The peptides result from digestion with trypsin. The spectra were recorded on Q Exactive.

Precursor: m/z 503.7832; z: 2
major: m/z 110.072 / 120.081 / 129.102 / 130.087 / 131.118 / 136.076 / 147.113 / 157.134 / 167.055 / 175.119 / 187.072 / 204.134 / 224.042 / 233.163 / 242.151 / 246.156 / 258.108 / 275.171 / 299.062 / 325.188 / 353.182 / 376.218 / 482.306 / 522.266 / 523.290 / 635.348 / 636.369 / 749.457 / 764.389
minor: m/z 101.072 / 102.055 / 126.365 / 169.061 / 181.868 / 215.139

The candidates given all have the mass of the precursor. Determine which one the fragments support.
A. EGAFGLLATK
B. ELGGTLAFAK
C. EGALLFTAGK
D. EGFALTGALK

Choice C, EGALLFTAGK. In terms of matched b and y ions, the counts are 4 for A, 2 for B, 9 for C and 2 for D.

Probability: 99%
Ion assignments:
- 147.113: y1
- 204.134: y2
- 275.171: y3
- 376.218: y4
- 523.290: y5
- 636.369: y6
- 749.457: y7
- 187.072: b2
- 258.108: b3
- 129.102: y1-H2O
- 130.087: y1-NH3
- 169.061: b2-H2O
- 353.182: b4-H2O
- 102.055: a1
- 242.151: int(GAL)
- 120.081: immonium F